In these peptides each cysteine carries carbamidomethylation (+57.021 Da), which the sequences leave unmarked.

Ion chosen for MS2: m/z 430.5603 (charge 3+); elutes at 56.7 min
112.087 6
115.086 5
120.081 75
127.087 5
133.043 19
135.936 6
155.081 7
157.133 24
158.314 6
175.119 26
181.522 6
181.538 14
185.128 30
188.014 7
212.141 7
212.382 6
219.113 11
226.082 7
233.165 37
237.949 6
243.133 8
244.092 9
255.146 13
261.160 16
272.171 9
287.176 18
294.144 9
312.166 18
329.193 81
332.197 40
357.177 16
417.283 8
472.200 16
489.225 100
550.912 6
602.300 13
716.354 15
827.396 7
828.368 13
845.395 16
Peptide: LAFIENLCGPR (prob. 99%)
PTMs: only the fixed ones | Monoisotopic mass: 1288.6598 Da | Bonds covered: 8 of 10 | Precursor neutral mass: 1288.659 Da
Identified fragments:
175.12	y1
272.17	y2
329.19	y3
489.23	y4
716.35	y6
845.40	y7
185.13	b2
332.20	b3
255.15	y2-NH3
312.17	y3-NH3
472.20	y4-NH3
828.37	y7-NH3
157.13	a2
127.09	int GP-CO
155.08	int GP
219.11	int AF
226.08	int EN-H2O
233.17	int FI-CO
243.13	int IE
244.09	int EN
261.16	int FI
357.18	int IEN
112.09	immonium R-NH3
120.08	immonium F
133.04	immonium C(cam)

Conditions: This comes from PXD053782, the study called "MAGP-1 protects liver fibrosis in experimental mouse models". Sample origin: Mus musculus. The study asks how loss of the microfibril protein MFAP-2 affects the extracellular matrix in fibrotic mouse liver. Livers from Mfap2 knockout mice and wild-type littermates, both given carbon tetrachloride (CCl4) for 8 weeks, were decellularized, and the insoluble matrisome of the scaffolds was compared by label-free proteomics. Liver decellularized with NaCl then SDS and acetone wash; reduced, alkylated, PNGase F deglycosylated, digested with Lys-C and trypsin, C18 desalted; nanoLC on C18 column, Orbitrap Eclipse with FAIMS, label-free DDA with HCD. The sample: material: liver extracellular matrix scaffold; genotype: wild type (Mfap2+/+ littermate); treatment: carbon tetrachloride (CCl4) injection; time: 8 weeks of CCl4; extract: decellularized insoluble matrix, in-solution digest. Protease: trypsin. The fragments were produced by HCD.